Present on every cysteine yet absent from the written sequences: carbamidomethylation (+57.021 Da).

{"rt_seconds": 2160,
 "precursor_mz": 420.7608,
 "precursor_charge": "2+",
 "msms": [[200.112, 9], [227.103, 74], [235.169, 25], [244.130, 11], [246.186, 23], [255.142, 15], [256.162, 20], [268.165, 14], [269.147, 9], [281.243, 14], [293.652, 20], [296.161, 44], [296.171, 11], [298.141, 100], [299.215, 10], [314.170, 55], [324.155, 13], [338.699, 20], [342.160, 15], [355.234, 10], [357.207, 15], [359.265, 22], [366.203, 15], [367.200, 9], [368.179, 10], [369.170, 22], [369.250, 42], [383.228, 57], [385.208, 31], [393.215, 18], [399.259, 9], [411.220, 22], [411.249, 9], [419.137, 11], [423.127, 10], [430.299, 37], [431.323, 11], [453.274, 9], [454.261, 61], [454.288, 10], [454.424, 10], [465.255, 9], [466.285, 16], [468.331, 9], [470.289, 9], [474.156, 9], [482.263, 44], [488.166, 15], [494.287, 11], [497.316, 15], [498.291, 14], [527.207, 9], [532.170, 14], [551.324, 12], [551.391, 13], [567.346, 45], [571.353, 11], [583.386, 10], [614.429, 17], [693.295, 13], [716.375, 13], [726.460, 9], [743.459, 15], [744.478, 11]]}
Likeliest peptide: PEALALVK, probability 95%
Formula: C39H69N9O11 | Calculated mass: 839.5117 Da | Bonds covered: 5 of 7 | Protein match: D-galactose/methyl-galactoside binding periplasmic protein MglB (mglB, P0AEE5) | Peptide ends: one end was not made by the enzyme
Peak annotations: {"b2": 227.10, "int EAL-H2O": 296.16, "b3": 298.14, "int EAL": 314.17, "y3": 359.27, "int ALAL": 369.25, "a4": 383.23, "int EALA": 385.21, "b4-H2O": 393.22, "b4": 411.22, "y4": 430.30, "b5": 482.26, "y6": 614.43, "y7": 743.46}

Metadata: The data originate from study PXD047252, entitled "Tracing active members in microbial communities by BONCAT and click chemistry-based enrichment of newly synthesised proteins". Organisms in this study: Saccharomyces cerevisiae and Escherichia coli str. K-12 substr. W3110. The sample: extract: newly synthesised protein eluate (amino acid-blocked streptavidin beads). Protease: trypsin. For these measurements the instrument was Bruker Daltonics timsTOF series.